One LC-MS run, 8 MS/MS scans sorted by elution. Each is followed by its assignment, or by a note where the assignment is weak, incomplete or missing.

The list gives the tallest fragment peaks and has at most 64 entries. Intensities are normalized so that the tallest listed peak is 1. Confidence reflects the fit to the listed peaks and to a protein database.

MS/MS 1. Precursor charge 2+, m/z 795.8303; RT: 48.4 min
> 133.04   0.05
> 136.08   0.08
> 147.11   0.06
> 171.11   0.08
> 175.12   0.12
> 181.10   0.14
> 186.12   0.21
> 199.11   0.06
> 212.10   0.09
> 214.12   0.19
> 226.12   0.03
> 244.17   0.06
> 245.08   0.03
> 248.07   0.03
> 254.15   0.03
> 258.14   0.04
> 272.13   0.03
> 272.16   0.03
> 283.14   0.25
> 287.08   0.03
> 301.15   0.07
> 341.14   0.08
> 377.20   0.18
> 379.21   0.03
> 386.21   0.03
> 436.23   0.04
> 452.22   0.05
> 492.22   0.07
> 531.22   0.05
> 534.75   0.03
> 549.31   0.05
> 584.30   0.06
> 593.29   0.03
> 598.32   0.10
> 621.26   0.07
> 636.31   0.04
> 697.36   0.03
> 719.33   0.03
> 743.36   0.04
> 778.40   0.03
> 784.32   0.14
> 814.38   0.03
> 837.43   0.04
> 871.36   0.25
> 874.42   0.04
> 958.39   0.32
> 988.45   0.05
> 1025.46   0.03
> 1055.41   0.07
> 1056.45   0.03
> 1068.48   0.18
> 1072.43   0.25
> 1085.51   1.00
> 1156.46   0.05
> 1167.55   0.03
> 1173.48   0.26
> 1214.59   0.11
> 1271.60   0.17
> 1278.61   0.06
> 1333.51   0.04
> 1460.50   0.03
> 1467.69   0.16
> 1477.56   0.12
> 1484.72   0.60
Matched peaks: 175.12 = y1 +R; 377.20 = y3 +MA; 492.22 = y4 +D; 621.26 = y5 +E; 784.32 = y6 +Y; 871.36 = y7 +S; 958.39 = y8 +S; 1072.43 = y9 +N; 1173.48 = y10 +T; 1333.51 = y11 +C(+57.02); 1477.56 = y13 +GS; 171.11 = b2 +IG; 258.14 = b3 +S; 1055.41 = y9-NH3; 1156.46 = y10-NH3; 133.04 = immonium C(cam); 136.08 = immonium Y
Assignment: IGSC(+57.02)TNSSYEDMAR (prob. 99%)
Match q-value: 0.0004; Neutral mass: 1589.646 Da; Order not fixed by the main ion series: M12-A13

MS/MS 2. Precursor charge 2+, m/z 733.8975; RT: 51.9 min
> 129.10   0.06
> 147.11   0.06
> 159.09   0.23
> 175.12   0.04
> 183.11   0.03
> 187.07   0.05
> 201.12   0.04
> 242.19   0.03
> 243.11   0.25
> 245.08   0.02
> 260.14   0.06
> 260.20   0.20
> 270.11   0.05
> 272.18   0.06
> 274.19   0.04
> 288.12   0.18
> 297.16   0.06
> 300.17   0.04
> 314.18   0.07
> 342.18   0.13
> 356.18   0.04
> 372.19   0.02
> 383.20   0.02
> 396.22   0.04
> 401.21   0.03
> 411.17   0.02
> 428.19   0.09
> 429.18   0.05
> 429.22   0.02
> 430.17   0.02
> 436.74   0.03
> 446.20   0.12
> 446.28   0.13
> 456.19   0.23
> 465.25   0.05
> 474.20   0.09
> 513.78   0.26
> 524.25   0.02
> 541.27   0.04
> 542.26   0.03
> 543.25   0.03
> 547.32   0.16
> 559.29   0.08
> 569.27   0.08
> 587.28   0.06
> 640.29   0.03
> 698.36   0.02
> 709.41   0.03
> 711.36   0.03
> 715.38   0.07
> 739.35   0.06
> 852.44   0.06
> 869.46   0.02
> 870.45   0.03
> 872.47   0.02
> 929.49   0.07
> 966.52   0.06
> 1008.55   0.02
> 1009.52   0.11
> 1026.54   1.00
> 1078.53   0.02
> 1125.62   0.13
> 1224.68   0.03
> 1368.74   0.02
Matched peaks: 175.12 = y1 +R; 709.41 = y6; 872.47 = y7 +Y; 436.74 = y7++; 929.49 = y8 +G; 465.25 = y8++; 1026.54 = y9 +P; 513.78 = y9++; 1125.62 = y10 +V; 1224.68 = y11 +V; 243.11 = b3 +GGQ; 342.18 = b4 +V; 1009.52 = y9-NH3; 314.18 = a4; 640.29 = internal-PGYGH(+57.02)A
Assignment: GGQVVPGYGH(+57.02)AVLR (prob. 70%); another sequence or form (prob. 30%)
Neutral mass: 1465.780 Da

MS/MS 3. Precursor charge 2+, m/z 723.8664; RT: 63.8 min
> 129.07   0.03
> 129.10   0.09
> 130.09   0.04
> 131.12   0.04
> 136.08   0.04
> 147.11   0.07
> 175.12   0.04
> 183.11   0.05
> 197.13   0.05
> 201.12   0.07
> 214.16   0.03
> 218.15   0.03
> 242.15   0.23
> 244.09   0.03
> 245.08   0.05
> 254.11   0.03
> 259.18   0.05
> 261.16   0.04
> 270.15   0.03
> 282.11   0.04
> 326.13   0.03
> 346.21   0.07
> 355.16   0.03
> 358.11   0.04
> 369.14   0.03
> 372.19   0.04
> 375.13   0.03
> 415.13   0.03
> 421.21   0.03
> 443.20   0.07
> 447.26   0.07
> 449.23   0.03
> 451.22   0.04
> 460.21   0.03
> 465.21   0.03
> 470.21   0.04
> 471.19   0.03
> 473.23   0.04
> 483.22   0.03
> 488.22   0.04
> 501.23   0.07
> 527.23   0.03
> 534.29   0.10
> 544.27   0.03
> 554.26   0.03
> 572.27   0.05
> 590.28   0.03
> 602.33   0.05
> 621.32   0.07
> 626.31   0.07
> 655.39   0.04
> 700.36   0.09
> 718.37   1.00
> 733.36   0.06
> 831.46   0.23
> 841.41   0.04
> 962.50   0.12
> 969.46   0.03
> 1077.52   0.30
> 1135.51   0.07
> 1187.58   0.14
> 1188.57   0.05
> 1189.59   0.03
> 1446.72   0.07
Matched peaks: 147.11 = y1 +K; 218.15 = y2 +A; 346.21 = y4 +GA; 447.26 = y5 +T; 534.29 = y6 +S; 621.32 = y7 +S; 718.37 = y8 +P; 831.46 = y9 +I; 962.50 = y10 +M; 1077.52 = y11 +N(+0.98); 129.07 = b2 +GA; 242.15 = b3 +L; 129.10 = y1-H2O; 130.09 = y1-NH3; 201.12 = y2-NH3; 700.36 = y8-H2O; 1187.58 = y12-H2O; 214.16 = a3; 1446.72 = prec; 244.09 = internal-QN(+0.98); 375.13 = internal-QN(+0.98)M; 488.22 = internal-LQN(+0.98)M; 501.23 = internal-PSSTGA
Assignment: GALQN(+0.98)MIPSSTGAAK (prob. 99%)
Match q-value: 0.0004; Neutral mass: 1445.718 Da; Order not fixed by the main ion series: G1-A2, G12-A13

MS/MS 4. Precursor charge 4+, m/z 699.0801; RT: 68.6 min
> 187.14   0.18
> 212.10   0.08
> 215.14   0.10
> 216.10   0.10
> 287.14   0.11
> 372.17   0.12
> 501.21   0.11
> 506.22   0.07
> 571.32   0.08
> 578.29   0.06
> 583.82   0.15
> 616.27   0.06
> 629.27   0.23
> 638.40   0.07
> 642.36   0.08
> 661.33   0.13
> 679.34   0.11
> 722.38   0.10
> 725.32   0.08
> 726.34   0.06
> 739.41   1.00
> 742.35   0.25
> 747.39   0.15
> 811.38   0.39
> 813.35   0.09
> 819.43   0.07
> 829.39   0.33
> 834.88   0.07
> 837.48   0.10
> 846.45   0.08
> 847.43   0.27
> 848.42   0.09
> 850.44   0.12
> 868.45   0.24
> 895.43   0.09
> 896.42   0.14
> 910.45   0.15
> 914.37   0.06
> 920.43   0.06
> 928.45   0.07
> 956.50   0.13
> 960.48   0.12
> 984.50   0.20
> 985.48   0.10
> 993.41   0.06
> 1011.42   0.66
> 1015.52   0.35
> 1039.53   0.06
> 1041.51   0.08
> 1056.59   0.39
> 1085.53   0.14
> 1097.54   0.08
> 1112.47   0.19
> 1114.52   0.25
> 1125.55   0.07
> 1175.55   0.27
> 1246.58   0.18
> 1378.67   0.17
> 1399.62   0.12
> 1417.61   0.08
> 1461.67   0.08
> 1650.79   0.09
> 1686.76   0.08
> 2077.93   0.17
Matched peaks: 747.39 = y6; 372.17 = b3 +AYH; 501.21 = b4 +E; 629.27 = b5 +Q; 742.35 = b6 +L; 829.39 = b7 +S; 928.45 = b8 +V; 985.48 = b9 +G; 1114.52 = b10 +E; 725.32 = b6-NH3; 811.38 = b7-H2O; 910.45 = b8-H2O; 287.14 = internal-TNA
Assignment: AYHEQLSVGEITNAC(+57.02)FEPANQM(+57.02)VK (prob. 25%); AYHEQLSVGEITNAC(+57.02)FEPANQMVK(+57.02) (prob. 10%); another sequence or form (prob. 65%)
Neutral mass: 2792.291 Da

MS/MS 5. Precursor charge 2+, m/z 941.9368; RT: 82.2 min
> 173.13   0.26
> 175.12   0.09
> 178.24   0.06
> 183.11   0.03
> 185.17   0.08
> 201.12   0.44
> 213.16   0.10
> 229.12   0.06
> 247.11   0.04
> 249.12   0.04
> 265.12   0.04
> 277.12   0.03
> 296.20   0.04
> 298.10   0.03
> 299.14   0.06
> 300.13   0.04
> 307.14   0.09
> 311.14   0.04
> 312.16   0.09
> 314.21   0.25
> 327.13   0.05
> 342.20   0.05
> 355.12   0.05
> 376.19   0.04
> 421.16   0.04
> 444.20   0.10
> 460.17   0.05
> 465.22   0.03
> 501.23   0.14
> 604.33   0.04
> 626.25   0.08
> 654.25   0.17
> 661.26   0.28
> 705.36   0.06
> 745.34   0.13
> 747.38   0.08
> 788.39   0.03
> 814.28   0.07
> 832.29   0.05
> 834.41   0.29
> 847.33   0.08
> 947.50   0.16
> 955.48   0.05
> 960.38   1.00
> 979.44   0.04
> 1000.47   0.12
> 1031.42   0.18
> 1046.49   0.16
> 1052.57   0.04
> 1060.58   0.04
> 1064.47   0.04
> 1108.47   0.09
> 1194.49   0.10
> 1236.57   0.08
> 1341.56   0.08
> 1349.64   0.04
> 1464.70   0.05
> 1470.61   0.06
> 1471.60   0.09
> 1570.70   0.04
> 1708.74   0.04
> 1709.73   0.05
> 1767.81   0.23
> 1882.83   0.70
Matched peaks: 307.14 = y2 +C(+57.02)K; 444.20 = y3 +H; 501.23 = y4 +G; 661.26 = y5 +C(+57.02); 847.33 = y6 +W; 960.38 = y7 +P(+15.99); 1031.42 = y8 +A; 1194.49 = y9 +Y; 1341.56 = y10 +F; 1470.61 = y11 +E; 201.12 = b2 +TV; 314.21 = b3 +L; 183.11 = b2-H2O; 296.20 = b3-H2O; 173.13 = a2; 185.17 = internal-VL-CO; 213.16 = internal-VL; 229.12 = internal-VE; 249.12 = internal-EF-CO; 277.12 = internal-EF; 298.10 = internal-HC(+57.02); 300.13 = internal-P(+15.99)W; 311.14 = internal-FY; 342.20 = internal-LVE; 355.12 = internal-C(+57.02)GH; 376.19 = internal-VEF; 654.25 = internal-P(+15.99)WC(+57.02)GH; 814.28 = internal-P(+15.99)WC(+57.02)GHC(+57.02); 1471.60 = y11 isotope
Assignment: TVLVEFYAP(+15.99)WC(+57.02)GHC(+57.02)K (prob. 55%); TVLVEFYAPW(+15.99)C(+57.02)GHC(+57.02)K (prob. 20%); another sequence or form (prob. 25%)
Neutral mass: 1881.859 Da

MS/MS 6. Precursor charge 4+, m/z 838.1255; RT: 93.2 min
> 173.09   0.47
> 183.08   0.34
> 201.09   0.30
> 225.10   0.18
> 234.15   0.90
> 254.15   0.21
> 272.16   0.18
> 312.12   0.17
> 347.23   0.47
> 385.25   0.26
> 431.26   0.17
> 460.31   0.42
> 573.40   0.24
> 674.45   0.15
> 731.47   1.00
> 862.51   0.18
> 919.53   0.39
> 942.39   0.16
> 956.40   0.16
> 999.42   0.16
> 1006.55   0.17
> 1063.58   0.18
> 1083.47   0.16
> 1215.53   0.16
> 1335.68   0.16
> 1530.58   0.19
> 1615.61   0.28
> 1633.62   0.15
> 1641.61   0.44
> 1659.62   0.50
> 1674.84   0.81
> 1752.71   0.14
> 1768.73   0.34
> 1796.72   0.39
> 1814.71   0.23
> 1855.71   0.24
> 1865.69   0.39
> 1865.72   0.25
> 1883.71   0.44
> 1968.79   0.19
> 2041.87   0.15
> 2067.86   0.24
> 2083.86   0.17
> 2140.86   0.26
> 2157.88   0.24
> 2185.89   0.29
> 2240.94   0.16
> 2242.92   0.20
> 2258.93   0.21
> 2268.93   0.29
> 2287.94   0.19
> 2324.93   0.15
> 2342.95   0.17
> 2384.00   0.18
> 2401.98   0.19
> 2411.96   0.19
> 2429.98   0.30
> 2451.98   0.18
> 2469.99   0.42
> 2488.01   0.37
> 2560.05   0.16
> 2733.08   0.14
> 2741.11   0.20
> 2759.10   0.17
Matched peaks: 234.15 = y2 +SK; 347.23 = y3 +I; 460.31 = y4 +L; 573.40 = y5 +L; 674.45 = y6 +T; 731.47 = y7 +G; 862.51 = y8 +M; 919.53 = y9 +G; 1006.55 = y10 +S; 1063.58 = y11 +G; 201.09 = b2 +EA; 2488.01 = b24; 183.08 = b2-H2O; 1659.62 = b14-H2O; 1883.71 = b16-H2O; 2469.99 = b24-H2O; 2759.10 = b27-H2O; 173.09 = a2; 225.10 = internal-HS; 254.15 = internal-GTL-H2O; 272.16 = internal-GTL; 385.25 = internal-GTLL
Assignment: EAESC(+57.02)DC(+57.02)LQGFQLTHSLGGGTGSGMGTLLISK plus a calcium ion in place of two protons (+37.947 Da), site not determined (prob. 20%); EAESC(+57.02)DC(+57.02)IQGFQLTHSLGGGTGSGMGTLLISK + a calcium ion in place of two protons (+37.947 Da) (site open) (prob. 20%); another sequence or form (prob. 60%)
Neutral mass: 3348.473 Da

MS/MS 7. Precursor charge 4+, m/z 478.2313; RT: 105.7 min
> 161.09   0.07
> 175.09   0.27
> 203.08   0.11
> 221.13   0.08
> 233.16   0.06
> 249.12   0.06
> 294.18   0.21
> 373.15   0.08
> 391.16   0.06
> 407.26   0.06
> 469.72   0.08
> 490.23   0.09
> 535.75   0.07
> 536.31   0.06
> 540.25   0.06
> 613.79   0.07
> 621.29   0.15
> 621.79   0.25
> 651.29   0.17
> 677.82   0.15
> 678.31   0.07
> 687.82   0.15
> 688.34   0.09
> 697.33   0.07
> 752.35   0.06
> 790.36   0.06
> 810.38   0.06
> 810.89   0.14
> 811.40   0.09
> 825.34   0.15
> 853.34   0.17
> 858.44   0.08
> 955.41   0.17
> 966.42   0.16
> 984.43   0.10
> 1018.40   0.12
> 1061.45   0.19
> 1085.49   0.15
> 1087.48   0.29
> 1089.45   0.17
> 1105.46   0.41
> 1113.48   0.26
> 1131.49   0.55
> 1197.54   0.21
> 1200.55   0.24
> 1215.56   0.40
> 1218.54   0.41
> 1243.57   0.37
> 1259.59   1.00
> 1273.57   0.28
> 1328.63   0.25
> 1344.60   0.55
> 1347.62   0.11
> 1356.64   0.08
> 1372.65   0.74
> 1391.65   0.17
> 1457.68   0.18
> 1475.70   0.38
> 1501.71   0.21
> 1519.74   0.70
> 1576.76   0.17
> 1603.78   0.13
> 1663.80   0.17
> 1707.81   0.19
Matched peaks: 294.18 = y2 +FK; 407.26 = y3 +L; 1259.59 = y11; 1519.74 = y13 +FI; 810.89 = y14++ +T; 1707.81 = y15 +S; 203.08 = b2 +MA; 391.16 = b4 +ST; 621.29 = y11-H2O++; 621.79 = y11-NH3++; 1501.71 = y13-H2O; 1603.78 = y14-NH3; 373.15 = b4-H2O; 175.09 = a2
Assignment: MASTFIGNTTAIQELFK with a calcium ion in place of two protons (+37.947 Da) (unlocalised) (prob. 40%); another sequence or form (prob. 60%)
Neutral mass: 1908.896 Da

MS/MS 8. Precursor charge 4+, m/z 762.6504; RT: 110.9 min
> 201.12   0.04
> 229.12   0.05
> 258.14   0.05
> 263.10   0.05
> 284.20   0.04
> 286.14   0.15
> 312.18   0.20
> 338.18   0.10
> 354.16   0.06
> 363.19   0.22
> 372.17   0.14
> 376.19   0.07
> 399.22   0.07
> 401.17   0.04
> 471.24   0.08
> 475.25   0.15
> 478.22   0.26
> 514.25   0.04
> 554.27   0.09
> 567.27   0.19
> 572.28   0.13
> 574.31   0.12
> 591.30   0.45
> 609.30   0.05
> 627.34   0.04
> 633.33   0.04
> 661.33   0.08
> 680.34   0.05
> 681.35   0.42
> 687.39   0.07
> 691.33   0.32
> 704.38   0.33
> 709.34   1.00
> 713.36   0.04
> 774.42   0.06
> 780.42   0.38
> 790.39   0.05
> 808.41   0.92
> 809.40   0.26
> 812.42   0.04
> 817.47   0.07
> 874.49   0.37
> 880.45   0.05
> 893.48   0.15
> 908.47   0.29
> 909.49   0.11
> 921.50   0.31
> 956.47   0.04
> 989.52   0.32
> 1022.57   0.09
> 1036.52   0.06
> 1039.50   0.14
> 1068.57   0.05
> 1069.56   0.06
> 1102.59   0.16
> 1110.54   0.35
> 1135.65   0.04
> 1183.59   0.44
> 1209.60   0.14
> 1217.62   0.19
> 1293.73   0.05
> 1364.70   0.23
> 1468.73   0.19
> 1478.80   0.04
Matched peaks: 312.18 = y2 +HR; 909.49 = y8; 1022.57 = y9 +L; 1135.65 = y10 +L; 1293.73 = y12 +GT; 567.27 = b5; 680.34 = b6 +I; 809.40 = b7 +E; 908.47 = b8 +V; 1039.50 = b9 +M; 1110.54 = b10 +A; 1209.60 = b11 +V; 956.47 = b18++; 1069.56 = b20++ +LL; 713.36 = b20+++; 1478.80 = y14-NH3
Assignment: RGDTHIEVMAVLNDTTGTLLQGALLDHR with an M+1 precursor (prob. 90%)
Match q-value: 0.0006; Neutral mass: 3046.572 Da (M+1 peak); Order not fixed by the main ion series: R1-H5, L12-T16, G17-T18, Q21-D26, H27-R28

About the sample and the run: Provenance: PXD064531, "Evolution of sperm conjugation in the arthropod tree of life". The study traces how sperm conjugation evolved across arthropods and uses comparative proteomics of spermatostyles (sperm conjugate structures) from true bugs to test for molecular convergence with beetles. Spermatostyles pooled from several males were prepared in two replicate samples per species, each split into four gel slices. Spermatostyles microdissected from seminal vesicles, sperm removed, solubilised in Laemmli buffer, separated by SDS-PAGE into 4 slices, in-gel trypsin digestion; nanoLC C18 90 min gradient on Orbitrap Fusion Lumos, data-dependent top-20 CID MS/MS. Digestion was done with trypsin. What were the spectra measured on? Orbitrap Fusion Lumos.